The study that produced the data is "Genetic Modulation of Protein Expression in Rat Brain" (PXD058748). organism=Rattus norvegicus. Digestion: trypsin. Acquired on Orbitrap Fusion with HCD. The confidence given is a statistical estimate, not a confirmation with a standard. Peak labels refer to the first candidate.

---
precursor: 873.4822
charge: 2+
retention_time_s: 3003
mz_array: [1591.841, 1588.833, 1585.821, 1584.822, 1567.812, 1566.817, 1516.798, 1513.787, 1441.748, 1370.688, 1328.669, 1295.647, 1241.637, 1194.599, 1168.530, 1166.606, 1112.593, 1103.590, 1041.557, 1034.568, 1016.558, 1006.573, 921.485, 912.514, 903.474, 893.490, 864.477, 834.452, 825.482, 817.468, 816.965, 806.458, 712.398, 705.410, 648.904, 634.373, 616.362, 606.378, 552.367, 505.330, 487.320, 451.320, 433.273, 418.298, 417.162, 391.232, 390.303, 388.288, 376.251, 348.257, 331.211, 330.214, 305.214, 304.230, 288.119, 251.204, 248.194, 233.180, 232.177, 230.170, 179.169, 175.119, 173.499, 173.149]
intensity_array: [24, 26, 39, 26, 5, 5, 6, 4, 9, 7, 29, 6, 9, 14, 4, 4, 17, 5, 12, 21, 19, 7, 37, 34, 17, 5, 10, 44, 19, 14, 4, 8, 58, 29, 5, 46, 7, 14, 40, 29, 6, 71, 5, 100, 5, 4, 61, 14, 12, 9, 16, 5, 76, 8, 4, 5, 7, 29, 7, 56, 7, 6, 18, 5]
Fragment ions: 451.320 is y(1) +K(tmtpro), 552.367 is y(2) +T, 712.398 is y(3) +C(cam), 825.482 is y(4) +L, 912.514 is y(5) +S, 1041.557 is y(6) +E, 1112.593 is y(7) +A, 1241.637 is y(8) +E, 1328.669 is y(9) +S, 418.298 is b(1) +(tmtpro)-I, 505.330 is b(2) +S, 634.373 is b(3) +E, 705.410 is b(4) +A, 834.452 is b(5) +E, 921.485 is b(6) +S, 1034.568 is b(7) +L, 1194.599 is b(8) +C(cam), 1295.647 is b(9) +T, 487.320 is b(2)-H2O, 616.362 is b(3)-H2O, 903.474 is b(6)-H2O, 1016.558 is b(7)-H2O, 390.303 is a(1), 606.378 is a(3), 806.458 is a(5), 893.490 is a(6), 1006.573 is a(7), 1166.606 is a(8), 864.477 is precursor-H2O²⁺, 288.119 is int. SEA, 417.162 is int. SEAE, 305.214 is cleaved tag
Peptide call: (tmtpro)-ISEAESLC(cam)TK(tmtpro) (0.99)
PTMs: a TMTpro tag on the N-terminus, carbamidomethylation on C8 and a TMTpro tag on K10
Mass error: -1.6 ppm
Intensity explained: 69%
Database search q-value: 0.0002
Source protein: SKI3 subunit of superkiller complex (Skic3, D3ZL50)
Organism: Rattus norvegicus
Precursor neutral mass: 1744.950 Da
Order not shown by the fragments: none